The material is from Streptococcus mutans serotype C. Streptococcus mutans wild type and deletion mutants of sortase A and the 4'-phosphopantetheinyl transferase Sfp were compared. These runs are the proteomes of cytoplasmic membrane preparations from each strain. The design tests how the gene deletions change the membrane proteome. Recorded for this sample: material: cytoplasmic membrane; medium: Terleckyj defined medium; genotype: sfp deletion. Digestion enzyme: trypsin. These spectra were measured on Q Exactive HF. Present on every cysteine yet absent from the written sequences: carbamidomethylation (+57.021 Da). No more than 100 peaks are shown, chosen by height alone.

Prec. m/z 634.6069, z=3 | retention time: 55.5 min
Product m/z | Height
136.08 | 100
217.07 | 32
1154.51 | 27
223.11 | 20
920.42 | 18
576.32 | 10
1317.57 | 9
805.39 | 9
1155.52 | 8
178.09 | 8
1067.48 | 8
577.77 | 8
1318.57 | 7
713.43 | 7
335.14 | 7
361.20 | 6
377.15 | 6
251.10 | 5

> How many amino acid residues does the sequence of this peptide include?
Its length is 15 residues.

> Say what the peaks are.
{"361.20": "y2 +WR", "576.32": "y4 +SK", "805.39": "y6 +ND", "920.42": "y7 +D", "1067.48": "y8 +F", "1154.51": "y9 +S", "577.77": "y9^2", "1317.57": "y10 +Y", "251.10": "b2 +YS", "223.11": "a2", "335.14": "int(NGY)", "377.15": "int(FDN)", "136.08": "Imm-Y", "1155.52": "y9+i", "1318.57": "y10+i"}

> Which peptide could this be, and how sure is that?
YSNGYYSFDNDSKWR
Probability correct: 0.99
Competing matches: n/a

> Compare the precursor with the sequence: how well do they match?
theoretical_mz=634.6078; error=-1.5 ppm.

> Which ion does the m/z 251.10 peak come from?
Identity of m/z 251.10: b2 - the first 2 residues (YS), charge 1+.

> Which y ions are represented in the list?
y2, y4, y6, y7, y8, y9 and y10.